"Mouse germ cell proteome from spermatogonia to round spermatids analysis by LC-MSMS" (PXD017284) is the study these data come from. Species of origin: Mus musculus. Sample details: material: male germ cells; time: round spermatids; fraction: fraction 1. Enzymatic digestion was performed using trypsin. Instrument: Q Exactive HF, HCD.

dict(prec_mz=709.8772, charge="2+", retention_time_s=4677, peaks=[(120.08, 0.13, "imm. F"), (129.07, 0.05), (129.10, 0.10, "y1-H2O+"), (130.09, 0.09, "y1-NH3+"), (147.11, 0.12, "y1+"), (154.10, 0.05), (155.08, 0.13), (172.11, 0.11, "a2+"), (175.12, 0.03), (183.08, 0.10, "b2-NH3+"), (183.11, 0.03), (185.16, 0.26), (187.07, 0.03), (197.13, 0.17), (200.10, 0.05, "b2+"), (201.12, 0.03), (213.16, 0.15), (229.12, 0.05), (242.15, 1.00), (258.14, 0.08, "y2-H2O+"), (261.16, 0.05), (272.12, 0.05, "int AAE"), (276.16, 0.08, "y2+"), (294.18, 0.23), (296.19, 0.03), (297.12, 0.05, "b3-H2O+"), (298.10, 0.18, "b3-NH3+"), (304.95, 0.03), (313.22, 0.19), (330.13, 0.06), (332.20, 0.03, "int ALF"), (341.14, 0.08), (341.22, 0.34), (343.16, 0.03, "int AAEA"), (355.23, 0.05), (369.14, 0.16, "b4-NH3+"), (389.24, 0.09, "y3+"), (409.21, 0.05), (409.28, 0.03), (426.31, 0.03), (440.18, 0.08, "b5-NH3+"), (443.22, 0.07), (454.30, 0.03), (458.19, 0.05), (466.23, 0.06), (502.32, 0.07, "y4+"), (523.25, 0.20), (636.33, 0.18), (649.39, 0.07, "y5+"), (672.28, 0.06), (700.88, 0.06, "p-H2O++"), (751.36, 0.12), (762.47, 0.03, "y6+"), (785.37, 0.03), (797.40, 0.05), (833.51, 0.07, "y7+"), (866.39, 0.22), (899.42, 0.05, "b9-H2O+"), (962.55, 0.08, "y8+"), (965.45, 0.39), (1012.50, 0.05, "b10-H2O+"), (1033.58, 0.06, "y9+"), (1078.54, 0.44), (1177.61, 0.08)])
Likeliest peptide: QADAAEALFLLEK
Probability correct: 0.99
Also possible: n/a
Formula: C64H103N15O21
Mass error: -3.8 ppm
Backbone bonds with an ion: 10 of 12
Source protein: Protein tyrosine phosphatase domain-containing protein 1 (Ptpdc1, Q6NZK8)
Protein positions: 663-675
Taxon: Mus musculus
Stretches of unproven order: Q1-A2, D3-A4